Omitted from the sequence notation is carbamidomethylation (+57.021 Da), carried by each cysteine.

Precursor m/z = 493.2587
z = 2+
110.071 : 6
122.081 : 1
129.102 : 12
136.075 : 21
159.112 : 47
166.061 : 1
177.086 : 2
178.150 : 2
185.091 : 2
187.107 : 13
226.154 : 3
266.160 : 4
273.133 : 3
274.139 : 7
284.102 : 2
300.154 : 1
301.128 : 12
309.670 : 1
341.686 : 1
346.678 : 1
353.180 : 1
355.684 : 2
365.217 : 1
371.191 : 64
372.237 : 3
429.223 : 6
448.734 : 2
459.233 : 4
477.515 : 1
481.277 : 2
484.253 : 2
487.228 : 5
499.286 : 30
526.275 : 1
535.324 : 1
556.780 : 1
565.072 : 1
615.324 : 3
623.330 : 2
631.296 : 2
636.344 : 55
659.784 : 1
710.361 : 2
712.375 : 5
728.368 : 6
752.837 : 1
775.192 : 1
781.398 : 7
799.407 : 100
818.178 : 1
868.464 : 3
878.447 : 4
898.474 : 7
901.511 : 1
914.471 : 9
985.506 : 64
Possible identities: {"SVYHKPPSA": "very high"}
PTMs: none; Molecular formula: C45H68N12O13; Protein match: AP-1 complex subunit beta-1 (AP1B1, Q10567)
Peak assignments:
177.086: y2
274.139: y3
371.191: y4
499.286: y5
636.344: y6
799.407: y7
898.474: y8
187.107: b2
487.228: b4
615.324: b5
712.375: b6
448.734: b8++
353.180: y4-H2O
481.277: y5-H2O
309.670: y6-H2O++
781.398: y7-H2O
878.447: b8-H2O
159.112: a2
459.233: a4
484.253: prec-H2O++
985.506: prec
185.091: PS internal
226.154: KP internal
266.160: HK internal
273.133: YH-CO internal
301.128: YH internal
429.223: YHK internal
526.275: YHKP internal
110.071: immonium H
136.075: immonium Y

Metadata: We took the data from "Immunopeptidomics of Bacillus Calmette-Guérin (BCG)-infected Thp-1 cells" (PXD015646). The sample: organism: Homo sapiens infected with Mycobacterium bovis BCG; strain: THP-1; material: macrophage-like cells (PMA-differentiated); treatment: infection with BCG-GFP; extract: HLA class I-bound peptides (W6/32 immunoprecipitation); fraction: pooled odd HPLC fractions. Protease: none. Instrument used: Orbitrap Fusion Lumos.